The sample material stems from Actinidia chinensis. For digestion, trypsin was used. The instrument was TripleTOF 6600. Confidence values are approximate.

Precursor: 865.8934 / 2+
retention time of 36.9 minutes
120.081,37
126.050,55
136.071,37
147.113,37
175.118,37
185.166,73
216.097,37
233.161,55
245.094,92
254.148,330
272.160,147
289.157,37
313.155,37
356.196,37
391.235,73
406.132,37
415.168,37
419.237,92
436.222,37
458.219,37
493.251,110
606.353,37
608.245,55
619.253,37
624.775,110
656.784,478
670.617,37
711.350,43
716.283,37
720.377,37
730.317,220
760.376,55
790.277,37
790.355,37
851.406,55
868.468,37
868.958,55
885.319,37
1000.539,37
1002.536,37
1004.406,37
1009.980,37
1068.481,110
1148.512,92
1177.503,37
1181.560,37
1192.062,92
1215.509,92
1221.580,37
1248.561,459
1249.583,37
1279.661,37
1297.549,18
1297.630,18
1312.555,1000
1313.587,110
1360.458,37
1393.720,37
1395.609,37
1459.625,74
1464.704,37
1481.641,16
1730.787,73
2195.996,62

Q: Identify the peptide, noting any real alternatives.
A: GTLFPM(+15.99)C(+57.02)GMNLGFNR (confident, 99%)

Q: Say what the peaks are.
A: y1 at 175.118; y2 at 289.157; y3 at 436.222; y4 at 493.251; y6 at 720.377; y7 at 851.406; y9 at 1068.481; y10 at 1215.509; y10++ at 608.245; y11 at 1312.555; y11++ at 656.784; y12 at 1459.625; y12++ at 730.317; b3 at 272.160; b4 at 419.237; y11-CH4SO at 1248.561; b3-H2O at 254.148; a4 at 391.235; p at 1730.787; internal PM(+15.99) at 245.094; immonium F at 120.081

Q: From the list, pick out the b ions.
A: b3 and b4.